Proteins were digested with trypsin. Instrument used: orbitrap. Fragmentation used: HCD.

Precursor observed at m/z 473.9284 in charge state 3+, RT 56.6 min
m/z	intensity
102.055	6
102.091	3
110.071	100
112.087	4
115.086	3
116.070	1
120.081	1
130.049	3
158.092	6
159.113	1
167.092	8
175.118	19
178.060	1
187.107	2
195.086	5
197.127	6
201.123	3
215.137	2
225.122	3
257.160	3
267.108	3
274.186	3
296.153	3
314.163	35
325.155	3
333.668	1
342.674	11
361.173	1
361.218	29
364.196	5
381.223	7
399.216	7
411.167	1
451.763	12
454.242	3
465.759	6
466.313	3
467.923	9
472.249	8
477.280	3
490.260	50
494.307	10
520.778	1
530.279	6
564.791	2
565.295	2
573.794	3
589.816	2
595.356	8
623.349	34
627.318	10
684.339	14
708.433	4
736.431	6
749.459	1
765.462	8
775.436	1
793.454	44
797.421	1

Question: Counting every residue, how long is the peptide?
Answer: Residues: 12.

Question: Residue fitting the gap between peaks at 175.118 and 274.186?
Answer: The observed gap, 99.068, agrees with the residue mass of valine (V), 99.068.

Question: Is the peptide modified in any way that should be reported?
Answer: Yes, namely cyclisation to pyroglutamate on the N-terminus.

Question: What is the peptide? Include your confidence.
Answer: [-17.0265]-QLRLELGHESVR [0.99]

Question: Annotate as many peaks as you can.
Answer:
175.118 → y1
274.186 → y2
361.218 → y3
490.260 → y4
627.318 → y5
314.163 → y5^2
684.339 → y6
342.674 → y6^2
797.421 → y7
399.216 → y7^2
225.122 → b2
381.223 → b3
494.307 → b4
623.349 → b5
736.431 → b6
793.454 → b7
465.759 → b8^2
530.279 → b9^2
573.794 → b10^2
158.092 → y1-NH3
257.160 → y2-NH3
472.249 → y4-H2O
333.668 → y6-H2O^2
589.816 → y10-NH3^2
364.196 → b3-NH3
477.280 → b4-NH3
775.436 → b7-H2O
564.791 → b10-H2O^2
197.127 → a2
466.313 → a4
595.356 → a5
708.433 → a6
765.462 → a7
467.923 → parent-H2O^3
159.113 → int(SV-CO)
167.092 → int(GH-CO)
187.107 → int(SV)
195.086 → int(GH)
267.108 → int(HE)
102.055 → imm E
110.071 → imm H
112.087 → imm R-NH3